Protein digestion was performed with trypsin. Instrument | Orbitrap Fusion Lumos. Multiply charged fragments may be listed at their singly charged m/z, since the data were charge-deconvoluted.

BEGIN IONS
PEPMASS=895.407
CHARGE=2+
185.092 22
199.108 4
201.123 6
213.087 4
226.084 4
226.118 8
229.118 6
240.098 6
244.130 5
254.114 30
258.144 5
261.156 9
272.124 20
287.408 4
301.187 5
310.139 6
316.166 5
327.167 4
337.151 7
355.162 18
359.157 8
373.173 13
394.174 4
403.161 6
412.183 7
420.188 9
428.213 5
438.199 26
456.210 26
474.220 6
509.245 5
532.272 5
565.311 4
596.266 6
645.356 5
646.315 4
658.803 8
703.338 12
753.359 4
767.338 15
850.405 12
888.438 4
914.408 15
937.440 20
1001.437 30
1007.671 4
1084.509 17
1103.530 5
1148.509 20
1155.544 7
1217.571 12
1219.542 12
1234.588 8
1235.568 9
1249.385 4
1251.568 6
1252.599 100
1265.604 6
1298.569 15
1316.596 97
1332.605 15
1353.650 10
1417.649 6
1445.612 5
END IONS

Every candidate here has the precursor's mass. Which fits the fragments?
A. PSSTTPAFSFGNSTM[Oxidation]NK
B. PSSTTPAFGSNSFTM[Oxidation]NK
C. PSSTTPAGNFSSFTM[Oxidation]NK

A, namely PSSTTPAFSFGNSTM[Oxidation]NK. b and y ions with a match: 15 for A, 12 for B and 11 for C.

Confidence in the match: 99%
Marked peaks:
261.156  y2
509.245  y4
596.266  y5
767.338  y7
914.408  y8
1001.437  y9
1148.509  y10
1219.542  y11
1316.596  y12
658.803  y12^2+
1417.649  y13
185.092  b2
272.124  b3
373.173  b4
474.220  b5
532.272  y5-CH4SO
646.315  y6-CH4SO
703.338  y7-CH4SO
850.405  y8-CH4SO
937.440  y9-CH4SO
1084.509  y10-CH4SO
1155.544  y11-CH4SO
1252.599  y12-CH4SO
1353.650  y13-CH4SO
254.114  b3-H2O
355.162  b4-H2O
456.210  b5-H2O
244.130  a3
199.108  TP internal
316.166  PAF internal